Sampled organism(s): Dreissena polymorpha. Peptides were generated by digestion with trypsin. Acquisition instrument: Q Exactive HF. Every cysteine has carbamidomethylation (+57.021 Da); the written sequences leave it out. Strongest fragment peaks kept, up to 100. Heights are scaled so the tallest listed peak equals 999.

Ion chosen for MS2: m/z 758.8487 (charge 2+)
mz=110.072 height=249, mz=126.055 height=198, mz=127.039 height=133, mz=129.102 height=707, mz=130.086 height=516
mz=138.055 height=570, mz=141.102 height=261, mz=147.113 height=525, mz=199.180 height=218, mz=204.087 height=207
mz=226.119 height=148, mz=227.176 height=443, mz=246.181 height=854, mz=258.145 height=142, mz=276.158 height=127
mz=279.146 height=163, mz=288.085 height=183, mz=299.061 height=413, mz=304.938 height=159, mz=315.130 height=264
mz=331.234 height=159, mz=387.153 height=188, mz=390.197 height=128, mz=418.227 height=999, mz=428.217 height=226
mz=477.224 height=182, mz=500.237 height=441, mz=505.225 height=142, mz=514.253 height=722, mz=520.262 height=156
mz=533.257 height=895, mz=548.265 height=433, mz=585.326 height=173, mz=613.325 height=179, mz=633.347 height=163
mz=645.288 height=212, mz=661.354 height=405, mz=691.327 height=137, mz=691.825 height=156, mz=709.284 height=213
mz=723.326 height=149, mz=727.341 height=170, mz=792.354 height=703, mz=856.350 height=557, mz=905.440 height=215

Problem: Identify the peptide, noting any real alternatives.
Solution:
* APQNHIFGM[Oxidation]DNEK, 99%

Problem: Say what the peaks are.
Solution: 110.072 imm(H), 129.102 y1-H2O, 130.086 y1-NH3, 141.102 a2, 147.113 y1, 258.145 y2-H2O, 276.158 y2, 279.146 b3-H2O, 390.197 y3, 477.224 internal-PQNH, 505.225 y4, 520.262 a5, 548.265 b5, 633.347 a6, 645.288 y6-CH4SO, 661.354 b6, 691.327 y12-CH4SO++, 691.825 y12-CH4SO++ iso1, 709.284 y6, 723.326 y12++, 792.354 y7-CH4SO, 856.350 y7, 905.440 y8-CH4SO

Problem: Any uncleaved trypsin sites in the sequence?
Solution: There are none.

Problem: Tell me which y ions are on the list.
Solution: y1, y2, y3, y4, y6, y7 and y12.

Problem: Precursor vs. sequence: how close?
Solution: The calculated m/z comes out at 758.8461, for an error of +3.4 ppm.

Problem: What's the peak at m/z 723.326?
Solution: The signal at m/z 723.326 is annotated y12++: the last 12 residues (PQNHIFGMDNEK), charge 2+.